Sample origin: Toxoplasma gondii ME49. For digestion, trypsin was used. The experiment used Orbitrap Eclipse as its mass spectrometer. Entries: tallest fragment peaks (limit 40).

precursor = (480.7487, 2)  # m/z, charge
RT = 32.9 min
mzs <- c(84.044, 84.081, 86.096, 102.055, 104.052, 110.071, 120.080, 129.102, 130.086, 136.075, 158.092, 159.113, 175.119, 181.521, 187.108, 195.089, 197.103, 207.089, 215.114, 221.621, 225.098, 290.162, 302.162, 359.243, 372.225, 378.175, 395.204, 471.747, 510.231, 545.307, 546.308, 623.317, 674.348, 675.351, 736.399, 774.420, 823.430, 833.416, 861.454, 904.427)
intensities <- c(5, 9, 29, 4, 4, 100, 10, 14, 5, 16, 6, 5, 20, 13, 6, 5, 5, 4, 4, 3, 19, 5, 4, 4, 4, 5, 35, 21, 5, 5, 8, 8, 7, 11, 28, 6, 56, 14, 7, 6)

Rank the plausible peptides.
HSLLDYGR (0.99)

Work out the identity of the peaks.
86.096 immonium L/I; 110.071 immonium H; 136.075 immonium Y; 158.092 y1-NH3; 175.119 y1; 197.103 a2; 207.089 b2-H2O; 215.114 y2-NH3; 225.098 b2; 378.175 y3-NH3; 395.204 y3; 471.747 parent-H2O(2+); 510.231 y4; 623.317 y5; 736.399 y6; 823.430 y7

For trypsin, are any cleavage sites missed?
No missed cleavages.

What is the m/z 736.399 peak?
That peak, m/z 736.399, is y6: the last 6 residues (LLDYGR), charge 1+.

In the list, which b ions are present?
b2.